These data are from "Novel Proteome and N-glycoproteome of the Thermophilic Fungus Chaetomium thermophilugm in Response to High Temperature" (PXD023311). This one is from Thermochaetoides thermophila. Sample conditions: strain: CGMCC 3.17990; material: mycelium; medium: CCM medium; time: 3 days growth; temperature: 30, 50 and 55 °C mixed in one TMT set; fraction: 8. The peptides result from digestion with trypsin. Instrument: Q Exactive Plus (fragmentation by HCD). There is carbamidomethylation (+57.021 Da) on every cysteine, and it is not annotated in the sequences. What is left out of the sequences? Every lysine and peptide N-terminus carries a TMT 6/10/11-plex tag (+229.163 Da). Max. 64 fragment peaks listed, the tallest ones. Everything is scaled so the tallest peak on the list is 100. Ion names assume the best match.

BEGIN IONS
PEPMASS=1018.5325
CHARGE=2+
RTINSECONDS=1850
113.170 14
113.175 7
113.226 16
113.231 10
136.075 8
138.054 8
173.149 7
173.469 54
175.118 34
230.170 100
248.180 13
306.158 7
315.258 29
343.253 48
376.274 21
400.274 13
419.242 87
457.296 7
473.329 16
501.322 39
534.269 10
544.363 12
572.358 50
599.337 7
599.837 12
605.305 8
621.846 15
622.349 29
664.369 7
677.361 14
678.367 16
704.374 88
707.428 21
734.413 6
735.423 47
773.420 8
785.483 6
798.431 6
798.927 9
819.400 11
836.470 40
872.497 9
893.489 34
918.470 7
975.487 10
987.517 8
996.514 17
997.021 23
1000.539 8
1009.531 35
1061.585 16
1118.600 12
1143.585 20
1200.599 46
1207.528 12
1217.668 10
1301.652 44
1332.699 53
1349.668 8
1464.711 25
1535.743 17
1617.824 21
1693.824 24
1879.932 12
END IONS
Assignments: 136.075 = imm. Y, 175.118 = y1, 230.170 = intact tag, 306.158 = y2, 315.258 = a1, 343.253 = b1, 400.274 = b2, 419.242 = y3, 473.329 = a3, 501.322 = b3, 534.269 = y4, 544.363 = a4, 572.358 = b4, 605.305 = y5, 704.374 = y6, 707.428 = a5, 735.423 = b5, 819.400 = y7, 836.470 = b6, 893.489 = b7, 918.470 = y8, 975.487 = y9, 1009.531 = parent-H2O²⁺, 1061.585 = b9, 1118.600 = b10, 1143.585 = y11, 1200.599 = y12, 1217.668 = b11, 1301.652 = y13, 1332.699 = b12, 1464.711 = y14, 1535.743 = y15, 1617.824 = b15, 1693.824 = y17
Assignment: IGTAYTGPAGVDVADLMR
Certainty: secure, 99%
Mods: only the fixed ones
Precursor error: -5.2 ppm
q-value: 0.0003
Measured neutral mass: 2035.050 Da
Order not fixed by the main ion series: P8-A9